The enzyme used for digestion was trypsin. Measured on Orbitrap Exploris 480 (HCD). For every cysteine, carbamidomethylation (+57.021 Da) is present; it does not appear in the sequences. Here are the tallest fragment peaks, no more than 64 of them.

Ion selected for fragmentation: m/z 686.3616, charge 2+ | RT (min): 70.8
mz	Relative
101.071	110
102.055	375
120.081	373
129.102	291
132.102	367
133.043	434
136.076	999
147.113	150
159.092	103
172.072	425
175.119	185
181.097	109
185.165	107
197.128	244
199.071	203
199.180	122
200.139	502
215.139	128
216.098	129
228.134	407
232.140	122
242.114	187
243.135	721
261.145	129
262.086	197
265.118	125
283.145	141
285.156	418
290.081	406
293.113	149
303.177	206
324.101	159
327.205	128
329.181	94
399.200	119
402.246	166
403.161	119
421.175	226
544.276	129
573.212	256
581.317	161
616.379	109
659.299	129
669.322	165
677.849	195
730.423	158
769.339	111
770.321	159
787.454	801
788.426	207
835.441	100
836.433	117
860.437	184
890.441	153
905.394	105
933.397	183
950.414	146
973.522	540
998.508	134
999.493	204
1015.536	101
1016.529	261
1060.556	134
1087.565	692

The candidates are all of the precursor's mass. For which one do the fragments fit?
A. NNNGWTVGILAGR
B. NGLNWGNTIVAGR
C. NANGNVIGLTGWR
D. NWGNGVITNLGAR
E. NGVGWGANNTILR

B

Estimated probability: 99%
Annotation:
ion	m/z
y10	1087.565
y9	973.522
b2	172.072
b3	285.156
y3	303.177
prec-NH3++	677.849
y1	175.119
y4	402.246
y7	730.423
y2	232.140
b4	399.200
y6	616.379
imm(W)	159.092
Likely interfering peptide: NLTNTDQYCEL [z=2] - y1 132.102, b2 228.134, y2 261.145, b3 329.181, y3 421.175, b5 544.276, b6 659.299